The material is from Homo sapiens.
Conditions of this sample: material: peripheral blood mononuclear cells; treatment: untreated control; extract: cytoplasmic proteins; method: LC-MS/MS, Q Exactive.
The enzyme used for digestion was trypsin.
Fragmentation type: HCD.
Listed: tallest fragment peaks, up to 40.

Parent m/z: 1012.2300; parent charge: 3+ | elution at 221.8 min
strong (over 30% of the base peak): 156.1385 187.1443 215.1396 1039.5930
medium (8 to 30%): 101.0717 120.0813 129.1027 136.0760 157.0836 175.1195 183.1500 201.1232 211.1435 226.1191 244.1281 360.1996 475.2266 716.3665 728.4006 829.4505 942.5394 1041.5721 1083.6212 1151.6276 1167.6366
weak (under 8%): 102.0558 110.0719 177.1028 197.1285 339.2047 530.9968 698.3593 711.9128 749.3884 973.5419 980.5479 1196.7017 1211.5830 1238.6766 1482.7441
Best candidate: TIEDLRNKIIAATIENAQPILQIDNAR picked at isotope +1 85%; alternatively anything else 15%
PTMs: none; Molecular formula: C131H225N39O43; Monoisotopic mass: 3032.6618 Da; Protein's organism: Homo sapiens; Neutral mass: 3033.668 Da (M+1 peak)
Marked peaks: 1039.5930 = y9 | 187.1443 = a2 | 215.1396 = b2 | 360.1996 = y3 | 829.4505 = y7 | 175.1195 = y1 | 716.3665 = y6 | 183.1500 = internal PI-CO | 211.1435 = internal PI | 101.0717 = immonium Q | 1083.6212 = b9 | 728.4006 = b6 | 226.1191 = internal QP | 244.1281 = internal AAT | 942.5394 = y8 | 475.2266 = y4 | 1196.7017 = b10 | 339.2047 = internal QPI | 1238.6766 = y11 | 698.3593 = y6-H2O | 197.1285 = b2-H2O | 102.0558 = immonium E